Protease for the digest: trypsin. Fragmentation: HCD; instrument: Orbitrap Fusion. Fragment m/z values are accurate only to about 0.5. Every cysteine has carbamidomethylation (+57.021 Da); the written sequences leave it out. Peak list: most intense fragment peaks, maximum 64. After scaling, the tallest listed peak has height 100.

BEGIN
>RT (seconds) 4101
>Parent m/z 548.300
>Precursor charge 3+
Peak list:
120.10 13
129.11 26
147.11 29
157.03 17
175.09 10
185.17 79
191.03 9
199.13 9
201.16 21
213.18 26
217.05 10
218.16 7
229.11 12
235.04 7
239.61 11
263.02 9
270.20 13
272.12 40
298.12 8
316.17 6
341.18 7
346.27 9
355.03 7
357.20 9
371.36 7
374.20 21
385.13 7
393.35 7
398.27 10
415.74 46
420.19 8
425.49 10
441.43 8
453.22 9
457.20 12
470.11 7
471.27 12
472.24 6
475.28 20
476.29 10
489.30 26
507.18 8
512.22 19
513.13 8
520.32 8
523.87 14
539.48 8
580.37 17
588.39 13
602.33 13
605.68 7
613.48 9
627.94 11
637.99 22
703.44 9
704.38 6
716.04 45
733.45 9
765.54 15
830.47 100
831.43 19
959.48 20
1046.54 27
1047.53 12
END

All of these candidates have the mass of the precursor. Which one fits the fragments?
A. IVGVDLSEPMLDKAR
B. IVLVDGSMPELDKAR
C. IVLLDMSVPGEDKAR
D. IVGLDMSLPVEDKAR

IVGVDLSEPMLDKAR (A).

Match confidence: 0.99
Labelled peaks:
y7: 830.47
a2: 185.17
y7++: 415.74
y13++: 716.04
y9: 1046.54
y4: 489.30
b2: 213.18
y11++: 637.99
y3: 374.20
y8: 959.48
y7 isotope: 831.43
y10++: 580.37
y14++: 765.54
y9++: 523.87
b3: 270.20
y5: 602.33
y2-NH3: 229.11
y4-H2O or y8-H2O++: 471.27
y9 isotope: 1047.53
y1: 175.09
b8-H2O++: 398.27
y3-NH3: 357.20
y6: 733.45
a4: 341.18